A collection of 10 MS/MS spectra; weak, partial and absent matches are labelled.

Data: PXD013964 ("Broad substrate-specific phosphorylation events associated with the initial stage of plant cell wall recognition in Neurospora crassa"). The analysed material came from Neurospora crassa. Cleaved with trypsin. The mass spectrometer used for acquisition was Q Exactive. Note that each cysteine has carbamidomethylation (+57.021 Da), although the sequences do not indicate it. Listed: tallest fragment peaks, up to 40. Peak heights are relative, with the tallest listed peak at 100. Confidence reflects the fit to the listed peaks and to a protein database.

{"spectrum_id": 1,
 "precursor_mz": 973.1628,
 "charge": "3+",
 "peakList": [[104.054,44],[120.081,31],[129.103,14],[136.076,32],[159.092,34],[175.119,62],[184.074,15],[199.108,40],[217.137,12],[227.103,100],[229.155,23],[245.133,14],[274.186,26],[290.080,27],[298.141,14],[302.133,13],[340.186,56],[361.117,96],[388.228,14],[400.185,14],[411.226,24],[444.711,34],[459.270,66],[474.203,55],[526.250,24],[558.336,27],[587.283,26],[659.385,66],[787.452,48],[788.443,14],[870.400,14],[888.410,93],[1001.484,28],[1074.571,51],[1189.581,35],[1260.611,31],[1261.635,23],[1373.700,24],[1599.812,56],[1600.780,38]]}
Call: CEALITEAIMLAPELADTWQTVANVR with an M+2 precursor
Assignment confidence: firm
Explained peaks:
ion	m/z
Imm-M	104.054
Imm-W	159.092
y1	175.119
internal PE-CO	199.108
internal IM-CO	217.137
internal PE	227.103
internal IM	245.133
y2	274.186
b2	290.080
internal APE	298.141
internal TEA	302.133
internal PEL	340.186
b3	361.117
y3	388.228
internal LAPE	411.226
y4	459.270
b4	474.203
internal PELAD	526.250
y5	558.336
b5	587.283
y6	659.385
y7	787.452
b8-H2O	870.400
b8	888.410
b9	1001.484
y9	1074.571
y10	1189.581
y11	1260.611
y12	1373.700
y14	1599.812

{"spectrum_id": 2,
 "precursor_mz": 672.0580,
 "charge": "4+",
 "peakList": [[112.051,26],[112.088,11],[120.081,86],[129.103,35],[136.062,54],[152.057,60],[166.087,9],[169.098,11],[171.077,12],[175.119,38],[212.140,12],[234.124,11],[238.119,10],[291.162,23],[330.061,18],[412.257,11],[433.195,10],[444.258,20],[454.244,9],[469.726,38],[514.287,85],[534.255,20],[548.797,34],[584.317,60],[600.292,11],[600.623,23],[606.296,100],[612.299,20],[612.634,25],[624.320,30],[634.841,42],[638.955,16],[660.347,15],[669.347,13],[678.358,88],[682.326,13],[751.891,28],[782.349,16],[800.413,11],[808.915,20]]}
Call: KTSIS[Phospho]ANTSNFSTAS[Phospho]PATASRPATR with an M+1 precursor
Assignment confidence: tentative
Other candidates: KTS[Phospho]ISANTSNFSTAS[Phospho]PATASRPATR with an M+1 precursor, speculative; KT[Phospho]SISANTSNFSTAS[Phospho]PATASRPATR with an M+1 precursor, speculative
Localization is not certain.
Explained peaks under the best match:
ion	m/z
Imm-R-NH3	112.088
Imm-F	120.081
internal PA	169.098
y1	175.119
b2-H2O	212.140
b4-H2O	412.257
b8-H2O(2+)	433.195
y4	444.258
y10(2+)	514.287
y15(3+)	534.255
y11-H3PO4(2+)	548.797
y12-H3PO4(2+)	584.317
y13-H3PO4(2+)	634.841
y14-H3PO4(2+)	678.358
y15-H3PO4(2+)	751.891
b7	782.349
y16-H3PO4(2+)	808.915

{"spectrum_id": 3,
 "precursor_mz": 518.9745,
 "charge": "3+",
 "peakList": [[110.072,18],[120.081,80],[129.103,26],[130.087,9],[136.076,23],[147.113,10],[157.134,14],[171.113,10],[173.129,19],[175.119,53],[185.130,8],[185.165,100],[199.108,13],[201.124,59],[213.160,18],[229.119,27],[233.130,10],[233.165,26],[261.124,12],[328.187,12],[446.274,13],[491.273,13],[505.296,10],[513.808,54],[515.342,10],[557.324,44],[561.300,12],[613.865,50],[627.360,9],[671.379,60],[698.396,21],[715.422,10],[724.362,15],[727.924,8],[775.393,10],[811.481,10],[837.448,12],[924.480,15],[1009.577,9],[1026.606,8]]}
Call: VIDISPTIAEAIRR with an M+1 precursor
Assignment confidence: firm
Explained peaks:
ion	m/z
internal IA-CO	157.134
internal PT-CO	171.113
internal IS-CO	173.129
y1	175.119
internal IA	185.130
a2	185.165
internal PT	199.108
internal IS	201.124
b2	213.160
internal ID	229.119
b3	328.187
y9-NH3(2+)	505.296
y9(2+)	513.808
y4	515.342
y10(2+)	557.324
y11(2+)	613.865
y5-NH3	627.360
y12(2+)	671.379
y6-NH3	698.396
y6	715.422
y13(2+)	727.924
y7-NH3	811.481
y9-NH3	1009.577
y9	1026.606

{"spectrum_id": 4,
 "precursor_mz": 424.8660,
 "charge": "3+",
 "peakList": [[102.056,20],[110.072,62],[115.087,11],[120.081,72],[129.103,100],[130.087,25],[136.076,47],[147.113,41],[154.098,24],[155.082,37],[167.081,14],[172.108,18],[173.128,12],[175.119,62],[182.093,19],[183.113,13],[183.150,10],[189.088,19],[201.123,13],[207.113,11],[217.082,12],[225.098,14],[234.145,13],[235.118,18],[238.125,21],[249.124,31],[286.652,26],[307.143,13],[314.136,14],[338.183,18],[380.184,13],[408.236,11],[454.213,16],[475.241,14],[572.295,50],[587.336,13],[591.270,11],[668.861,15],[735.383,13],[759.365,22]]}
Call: QAPSEPAHFCK with an M+1 precursor
Assignment confidence: firm
Explained peaks:
ion	m/z
Imm-E	102.056
Imm-H	110.072
Imm-F	120.081
y1-H2O	129.103
y1-NH3	130.087
y1	147.113
a2	172.108
b2-H2O	182.093
y2	307.143
internal PSE	314.136
y6(2+)	380.184
y3	454.213
y4	591.270
y6	759.365

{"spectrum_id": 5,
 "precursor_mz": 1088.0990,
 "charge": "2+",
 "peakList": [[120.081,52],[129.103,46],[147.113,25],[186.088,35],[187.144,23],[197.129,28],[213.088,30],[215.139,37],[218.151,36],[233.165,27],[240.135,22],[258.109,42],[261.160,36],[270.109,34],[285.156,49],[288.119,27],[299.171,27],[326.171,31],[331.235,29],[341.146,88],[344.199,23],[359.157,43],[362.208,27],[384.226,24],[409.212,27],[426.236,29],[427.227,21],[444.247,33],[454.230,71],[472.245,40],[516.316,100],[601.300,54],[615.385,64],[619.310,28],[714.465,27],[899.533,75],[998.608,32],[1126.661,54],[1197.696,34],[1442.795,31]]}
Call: AGETIFISSAAGAVGQVVGQIAK with an M+1 precursor
Assignment confidence: firm
Explained peaks:
ion	m/z
Imm-F	120.081
y1-H2O	129.103
y1	147.113
internal GQ	186.088
internal TI-CO	187.144
internal TI-H2O	197.129
internal TI	215.139
y2	218.151
internal IF-CO	233.165
b3	258.109
internal IF	261.160
internal GET-H2O	270.109
internal VGQ	285.156
internal GET	288.119
internal GQI	299.171
y3	331.235
b4-H2O	341.146
internal TIF-H2O	344.199
b4	359.157
internal TIF	362.208
internal VGQV	384.226
a5	444.247
b5-H2O	454.230
b5	472.245
y5	516.316
b6-H2O	601.300
y6	615.385
b6	619.310
y9	899.533
y10	998.608
y12	1126.661
y13	1197.696
y16	1442.795

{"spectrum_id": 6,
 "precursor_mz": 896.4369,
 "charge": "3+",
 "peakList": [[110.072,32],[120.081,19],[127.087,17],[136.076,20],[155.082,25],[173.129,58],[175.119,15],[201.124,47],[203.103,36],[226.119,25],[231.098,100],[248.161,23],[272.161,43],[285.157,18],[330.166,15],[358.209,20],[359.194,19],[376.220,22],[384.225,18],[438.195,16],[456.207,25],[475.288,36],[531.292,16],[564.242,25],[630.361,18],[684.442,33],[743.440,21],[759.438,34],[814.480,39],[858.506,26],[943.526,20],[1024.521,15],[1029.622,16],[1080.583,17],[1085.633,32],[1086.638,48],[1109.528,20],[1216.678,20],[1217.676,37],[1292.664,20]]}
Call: SIAVCLMHAYTFPDHEALVGEVAR with an M+1 precursor
Assignment confidence: good
Explained peaks:
ion	m/z
Imm-H	110.072
Imm-F	120.081
Imm-Y	136.076
a2	173.129
y1	175.119
b2	201.124
b3	272.161
y5	531.292
y6	630.361
y7	743.440
y8	814.480
y9	943.526
y10	1080.583
y12	1292.664

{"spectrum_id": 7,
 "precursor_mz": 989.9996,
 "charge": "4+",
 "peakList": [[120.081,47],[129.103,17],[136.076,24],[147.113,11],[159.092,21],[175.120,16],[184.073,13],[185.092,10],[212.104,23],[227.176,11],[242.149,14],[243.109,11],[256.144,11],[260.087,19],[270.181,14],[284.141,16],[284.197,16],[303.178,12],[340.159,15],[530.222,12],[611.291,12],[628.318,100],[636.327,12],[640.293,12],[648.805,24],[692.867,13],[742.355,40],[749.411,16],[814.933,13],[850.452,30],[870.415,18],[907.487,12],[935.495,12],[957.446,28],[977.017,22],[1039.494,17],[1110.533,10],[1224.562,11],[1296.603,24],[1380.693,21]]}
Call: SGDAQAILQIHHIIMALGTLANGFADPNQSQNPNNQR with an M+2 precursor
Assignment confidence: fair
Other candidates: SGDAQAILQIHHIIMALGTLAN[Deamidated]GFADPNQSQNPNNQR with an M+1 precursor, speculative
The 1 Da shift has two readings: isotope or deamidation.
Explained peaks under the best match:
ion	m/z
Imm-F	120.081
y1	175.120
internal PN	212.104
internal IL	227.176
internal LQ	242.149
internal NQ	243.109
b3	260.087
y2	303.178
internal PNQ	340.159
b6	530.222
y5-NH3	611.291
y5	628.318
b12(2+)	636.327
y11-NH3(2+)	640.293
y11(2+)	648.805
b13(2+)	692.867
y6	742.355
b14(2+)	749.411
b15(2+)	814.933
b16(2+)	850.452
y7	870.415
b18(2+)	935.495
y8	957.446
b19-H2O(2+)	977.017
y11	1296.603

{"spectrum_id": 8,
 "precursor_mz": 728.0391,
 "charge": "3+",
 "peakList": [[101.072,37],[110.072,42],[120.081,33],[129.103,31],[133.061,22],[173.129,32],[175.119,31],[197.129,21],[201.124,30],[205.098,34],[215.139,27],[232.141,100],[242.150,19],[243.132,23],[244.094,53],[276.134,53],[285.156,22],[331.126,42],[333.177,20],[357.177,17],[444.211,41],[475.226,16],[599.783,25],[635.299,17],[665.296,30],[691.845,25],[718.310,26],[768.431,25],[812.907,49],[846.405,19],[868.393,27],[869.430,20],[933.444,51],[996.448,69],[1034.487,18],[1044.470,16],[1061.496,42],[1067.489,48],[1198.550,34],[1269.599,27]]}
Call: ISDQILEIAHQSKNEQDGR with an M+1 precursor
Assignment confidence: firm
Explained peaks:
ion	m/z
Imm-Q	101.072
Imm-H	110.072
a2	173.129
y1	175.119
b2	201.124
internal LE-CO	215.139
y2	232.141
internal QI	242.150
internal LE	243.132
internal DQ	244.094
internal SDQ	331.126
internal DQI	357.177
b4	444.211
y4	475.226
y10(2+)	599.783
y11(2+)	635.299
y12(2+)	691.845
y6	718.310
y14(2+)	812.907
y7	846.405
y8	933.444
y9-NH3	1044.470
y9	1061.496
y10	1198.550
y11	1269.599

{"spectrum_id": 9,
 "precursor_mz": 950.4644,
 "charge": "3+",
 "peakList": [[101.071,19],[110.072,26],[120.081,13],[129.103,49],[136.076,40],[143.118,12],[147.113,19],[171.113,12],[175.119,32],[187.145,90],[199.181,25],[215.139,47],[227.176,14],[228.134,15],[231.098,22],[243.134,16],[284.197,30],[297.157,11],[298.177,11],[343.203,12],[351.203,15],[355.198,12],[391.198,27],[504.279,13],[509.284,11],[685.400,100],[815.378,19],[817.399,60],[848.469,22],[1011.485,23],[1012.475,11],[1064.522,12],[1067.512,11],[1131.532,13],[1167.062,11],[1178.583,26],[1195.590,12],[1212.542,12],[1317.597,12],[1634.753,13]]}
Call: TLTEAAENLRDPDMLNDTYPAQLTR with an M+1 precursor
Assignment confidence: good
Explained peaks:
ion	m/z
Imm-Q	101.071
Imm-Y	136.076
y1	175.119
a2	187.145
b2	215.139
internal NL	228.134
internal TE	231.098
internal PAQ	297.157
b3-H2O	298.177
y6(2+)	343.203
y6	685.400
y7	848.469
y9	1064.522
y19(2+)	1131.532
y20(2+)	1167.062
y10	1178.583

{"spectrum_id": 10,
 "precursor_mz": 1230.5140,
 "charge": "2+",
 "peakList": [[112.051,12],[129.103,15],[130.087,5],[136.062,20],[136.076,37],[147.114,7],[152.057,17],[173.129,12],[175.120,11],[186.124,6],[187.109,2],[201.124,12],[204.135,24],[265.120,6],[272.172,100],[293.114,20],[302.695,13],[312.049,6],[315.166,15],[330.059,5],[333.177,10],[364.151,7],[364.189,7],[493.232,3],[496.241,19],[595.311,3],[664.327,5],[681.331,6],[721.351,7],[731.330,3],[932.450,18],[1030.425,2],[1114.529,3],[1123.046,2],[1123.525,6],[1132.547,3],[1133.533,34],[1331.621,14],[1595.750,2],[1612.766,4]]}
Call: SLYEASPGGERTT[Phospho]PNGS[Phospho]VYEGK with an M+1 precursor
Assignment confidence: fair
Other candidates: SLYEAS[Phospho]PGGERTTPNGS[Phospho]VYEGK with an M+1 precursor, speculative; SLYEASPGGERT[Phospho]TPNGS[Phospho]VYEGK with an M+1 precursor, speculative
Localization is not certain.
Explained peaks under the best match:
ion	m/z
y1-H2O	129.103
y1-NH3	130.087
Imm-Y	136.076
y1	147.114
a2	173.129
y2-H2O	186.124
y2-NH3	187.109
b2	201.124
y2	204.135
y3-H2O	315.166
y3	333.177
internal YEA	364.151
b3	364.189
b4	493.232
y4	496.241
y5	595.311
y6-H3PO4	664.327
y7-H3PO4	721.351
y9-H3PO4	932.450
y9	1030.425
b13-H3PO4	1331.621